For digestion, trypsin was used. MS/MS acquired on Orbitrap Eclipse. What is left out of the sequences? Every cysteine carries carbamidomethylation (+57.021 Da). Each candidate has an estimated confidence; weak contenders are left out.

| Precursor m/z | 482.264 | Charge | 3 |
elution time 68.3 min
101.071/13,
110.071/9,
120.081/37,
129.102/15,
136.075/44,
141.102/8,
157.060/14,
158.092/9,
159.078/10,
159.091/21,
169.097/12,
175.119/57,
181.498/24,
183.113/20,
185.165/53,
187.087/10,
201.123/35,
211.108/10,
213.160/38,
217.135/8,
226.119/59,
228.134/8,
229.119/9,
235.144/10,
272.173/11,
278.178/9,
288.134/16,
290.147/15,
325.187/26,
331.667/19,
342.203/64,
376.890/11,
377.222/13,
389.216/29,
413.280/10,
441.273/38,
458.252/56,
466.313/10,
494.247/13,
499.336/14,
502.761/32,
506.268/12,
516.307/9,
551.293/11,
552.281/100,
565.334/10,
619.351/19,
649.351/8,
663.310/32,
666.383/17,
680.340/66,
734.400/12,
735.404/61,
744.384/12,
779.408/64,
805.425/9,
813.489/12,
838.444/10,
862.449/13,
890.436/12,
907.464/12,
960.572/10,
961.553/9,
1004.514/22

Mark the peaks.
* 101.071 = immonium Q
* 136.075 = immonium Y
* 158.092 = y1-NH3+
* 175.119 = y1+
* 185.165 = a2+
* 201.123 = internal-EV-CO
* 211.108 = internal-EV-H2O
* 213.160 = b2+
* 226.119 = internal-PQ
* 228.134 = internal-QV
* 229.119 = internal-EV
* 290.147 = y2+
* 325.187 = internal-VPQ
* 331.667 = y5-H2O++
* 342.203 = b3+
* 389.216 = y3+
* 413.280 = a4+
* 441.273 = b4+
* 494.247 = y8-NH3++
* 502.761 = y8++
* 552.281 = y4+
* 649.351 = b6-NH3+
* 663.310 = y5-NH3+
* 666.383 = b6+
* 680.340 = y5+
* 779.408 = y6+
* 890.436 = y7-NH3+
* 907.464 = y7+
* 1004.514 = y8+

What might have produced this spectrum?
VIEVPQVQYVDR
Reliability: confident

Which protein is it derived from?
Alveolin domain containing intermediate filament IMC4 (ALV4, A0A125YPZ0), residues 64 to 75.